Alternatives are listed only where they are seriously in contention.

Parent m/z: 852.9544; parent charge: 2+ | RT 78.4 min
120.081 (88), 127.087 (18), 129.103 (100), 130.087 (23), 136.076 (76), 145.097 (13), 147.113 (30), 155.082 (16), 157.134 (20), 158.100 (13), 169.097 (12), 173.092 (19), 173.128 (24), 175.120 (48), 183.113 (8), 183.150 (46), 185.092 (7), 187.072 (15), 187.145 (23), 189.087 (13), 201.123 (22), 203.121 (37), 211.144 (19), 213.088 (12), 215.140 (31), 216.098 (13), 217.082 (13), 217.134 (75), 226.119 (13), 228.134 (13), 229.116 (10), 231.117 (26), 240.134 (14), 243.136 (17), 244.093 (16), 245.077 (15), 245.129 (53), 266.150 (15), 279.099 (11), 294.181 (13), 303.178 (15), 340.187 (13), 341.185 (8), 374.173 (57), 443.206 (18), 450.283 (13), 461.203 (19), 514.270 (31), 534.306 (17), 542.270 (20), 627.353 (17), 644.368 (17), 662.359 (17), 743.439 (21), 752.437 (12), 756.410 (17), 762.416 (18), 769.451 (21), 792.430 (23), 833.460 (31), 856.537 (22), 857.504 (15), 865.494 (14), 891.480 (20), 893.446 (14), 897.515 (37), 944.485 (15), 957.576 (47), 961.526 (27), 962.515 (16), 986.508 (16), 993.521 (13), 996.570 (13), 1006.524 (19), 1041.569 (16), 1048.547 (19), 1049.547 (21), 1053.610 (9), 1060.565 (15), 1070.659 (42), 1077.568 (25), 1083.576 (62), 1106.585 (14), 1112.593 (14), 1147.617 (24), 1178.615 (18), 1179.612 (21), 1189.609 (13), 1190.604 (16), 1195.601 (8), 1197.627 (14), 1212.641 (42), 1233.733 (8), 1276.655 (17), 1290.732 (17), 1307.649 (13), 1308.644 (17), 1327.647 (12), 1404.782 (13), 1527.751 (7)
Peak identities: 120.081 -> F immonium | 175.120 -> y(1) | 897.515 -> y(8)-CH4SO | 833.460 -> y(7) | 961.526 -> y(8) | 1147.617 -> y(10) | 157.134 -> a(2) | 762.416 -> y(6) | 534.306 -> y(4) | 1276.655 -> y(11) | 1060.565 -> y(9) | 944.485 -> y(8)-NH3
Peptide matches: {"AIPFESVQALDVIM(ox)R": "90%"}
Calculated monoisotopic mass: 1703.8916 Da | Explained intensity: 16% | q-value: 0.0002 | Protein: Protein argonaute-1 (DPMN_187688, A0A9D4DPZ0) | Order taken from the database: A1-F4, L10-D11, V12-M14

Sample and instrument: The analysed material came from Dreissena polymorpha. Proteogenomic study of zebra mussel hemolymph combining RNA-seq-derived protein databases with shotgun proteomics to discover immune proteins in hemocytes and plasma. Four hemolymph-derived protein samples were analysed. Digestion: trypsin. Which instrument? Q Exactive.